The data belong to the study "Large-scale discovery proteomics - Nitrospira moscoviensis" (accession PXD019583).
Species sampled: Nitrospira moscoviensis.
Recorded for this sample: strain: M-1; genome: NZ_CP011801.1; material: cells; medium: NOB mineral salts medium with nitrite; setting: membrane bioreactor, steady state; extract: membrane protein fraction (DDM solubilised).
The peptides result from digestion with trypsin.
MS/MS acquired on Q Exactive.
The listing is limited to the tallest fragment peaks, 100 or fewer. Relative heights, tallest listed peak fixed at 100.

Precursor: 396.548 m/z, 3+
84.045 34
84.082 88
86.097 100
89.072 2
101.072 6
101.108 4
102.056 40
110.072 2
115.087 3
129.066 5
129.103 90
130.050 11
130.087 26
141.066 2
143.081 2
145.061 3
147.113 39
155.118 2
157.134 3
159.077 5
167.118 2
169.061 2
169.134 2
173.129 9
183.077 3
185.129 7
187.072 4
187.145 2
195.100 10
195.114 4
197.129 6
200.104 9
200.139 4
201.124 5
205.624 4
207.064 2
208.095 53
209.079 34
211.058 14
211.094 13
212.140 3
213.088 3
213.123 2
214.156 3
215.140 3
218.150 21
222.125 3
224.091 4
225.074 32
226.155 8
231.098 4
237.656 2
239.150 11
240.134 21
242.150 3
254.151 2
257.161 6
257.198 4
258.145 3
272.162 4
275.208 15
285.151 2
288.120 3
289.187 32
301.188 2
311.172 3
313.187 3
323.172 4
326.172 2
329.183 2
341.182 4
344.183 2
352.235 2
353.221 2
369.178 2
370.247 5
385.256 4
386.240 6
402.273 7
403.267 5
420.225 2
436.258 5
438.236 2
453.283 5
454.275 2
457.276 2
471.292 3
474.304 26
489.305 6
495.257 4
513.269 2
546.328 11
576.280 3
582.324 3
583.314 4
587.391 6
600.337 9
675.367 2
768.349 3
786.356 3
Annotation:
ion	m/z
y1 +K	147.11
y2 +A	218.15
y3 +A	289.19
y4 +I	402.27
y5 +S	489.31
y6 +G	546.33
y7 +E	675.37
b2 +PK	226.16
b5 +TGE	513.27
b8 +EGS	786.36
y1-H2O	129.10
y1-NH3	130.09
y2-H2O	200.14
y2-NH3	201.12
y3-NH3	272.16
y5-H2O	471.29
y7-H2O 2+	329.18
b5-H2O	495.26
b8-H2O	768.35
int(GSI-H2O)	240.13
int(GSI)	258.15
int(TGE)	288.12
imm. E-H2O	84.05
imm. K-NH3	84.08
imm. L/I	86.10
imm. K	101.11
imm. E	102.06
Best hit: PKTGEEGSIAAK (0.99)
Modifications: none
Chemical formula: C50H86N14O19
Calculated monoisotopic mass: 1186.6194 Da
Bond coverage: 8 of 11
Organism: Nitrospira moscoviensis
Precursor neutral mass: 1186.622 Da
Specificity: one end was not made by the enzyme